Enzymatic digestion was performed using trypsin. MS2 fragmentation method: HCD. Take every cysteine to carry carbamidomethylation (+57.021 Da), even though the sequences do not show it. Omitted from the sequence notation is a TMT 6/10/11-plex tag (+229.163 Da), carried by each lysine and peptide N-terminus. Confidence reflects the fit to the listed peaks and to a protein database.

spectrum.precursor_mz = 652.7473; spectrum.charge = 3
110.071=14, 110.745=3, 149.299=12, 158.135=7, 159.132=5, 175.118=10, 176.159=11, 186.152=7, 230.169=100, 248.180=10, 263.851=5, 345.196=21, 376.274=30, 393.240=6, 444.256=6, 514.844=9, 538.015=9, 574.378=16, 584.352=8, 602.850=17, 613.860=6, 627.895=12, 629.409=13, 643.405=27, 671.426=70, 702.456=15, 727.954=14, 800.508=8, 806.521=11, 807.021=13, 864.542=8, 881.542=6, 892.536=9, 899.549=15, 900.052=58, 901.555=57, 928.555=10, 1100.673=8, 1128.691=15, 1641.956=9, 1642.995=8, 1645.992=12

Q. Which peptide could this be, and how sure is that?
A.
1) DKPEKPPTK	near certain

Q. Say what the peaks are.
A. y1 (376.274); y3 (574.378); y4 (671.426); y5 2+ (514.844); y7 2+ (627.895); y8 2+ (806.521); y8 3+ (538.015); b1 (345.196); b2 (702.456); b4 (928.555); b5 2+ (643.405); cleaved tag (230.169); y8 2+ 13C (807.021)